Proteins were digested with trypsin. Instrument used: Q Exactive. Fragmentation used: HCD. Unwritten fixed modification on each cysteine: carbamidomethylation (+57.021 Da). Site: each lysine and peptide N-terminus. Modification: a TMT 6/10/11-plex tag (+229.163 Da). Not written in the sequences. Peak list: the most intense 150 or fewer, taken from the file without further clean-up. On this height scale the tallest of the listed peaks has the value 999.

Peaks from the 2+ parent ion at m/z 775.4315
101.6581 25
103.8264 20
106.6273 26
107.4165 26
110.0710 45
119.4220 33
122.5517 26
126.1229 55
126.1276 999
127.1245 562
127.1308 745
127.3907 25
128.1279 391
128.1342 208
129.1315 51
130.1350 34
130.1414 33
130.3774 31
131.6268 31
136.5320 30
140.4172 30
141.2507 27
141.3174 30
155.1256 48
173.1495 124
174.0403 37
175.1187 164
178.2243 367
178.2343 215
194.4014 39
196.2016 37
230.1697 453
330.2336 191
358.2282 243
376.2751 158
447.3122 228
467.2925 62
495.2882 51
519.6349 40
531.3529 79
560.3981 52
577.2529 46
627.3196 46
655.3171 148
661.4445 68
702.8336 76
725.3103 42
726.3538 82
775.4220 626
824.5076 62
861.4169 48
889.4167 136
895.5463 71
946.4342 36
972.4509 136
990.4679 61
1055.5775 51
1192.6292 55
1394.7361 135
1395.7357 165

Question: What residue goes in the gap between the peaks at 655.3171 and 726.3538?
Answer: A difference of 71.0367 is observed; it matches alanine (A), residue mass 71.0371.

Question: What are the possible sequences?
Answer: QHCAYTIAK, 99%

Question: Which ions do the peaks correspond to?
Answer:
  376.2751 y1
  447.3122 y2
  560.3981 y3
  661.4445 y4
  824.5076 y5
  895.5463 y6
  1055.5775 y7
  1192.6292 y8
  358.2282 b1
  495.2882 b2
  655.3171 b3
  726.3538 b4
  889.4167 b5
  990.4679 b6
  972.4509 b6-H2O
  330.2336 a1
  467.2925 a2
  627.3196 a3
  110.0710 imm H
  230.1697 cleaved tag
  126.1229 reporter
  126.1276 reporter
  127.1245 reporter
  127.1308 reporter
  128.1279 reporter
  128.1342 reporter
  129.1315 reporter
  130.1350 reporter
  130.1414 reporter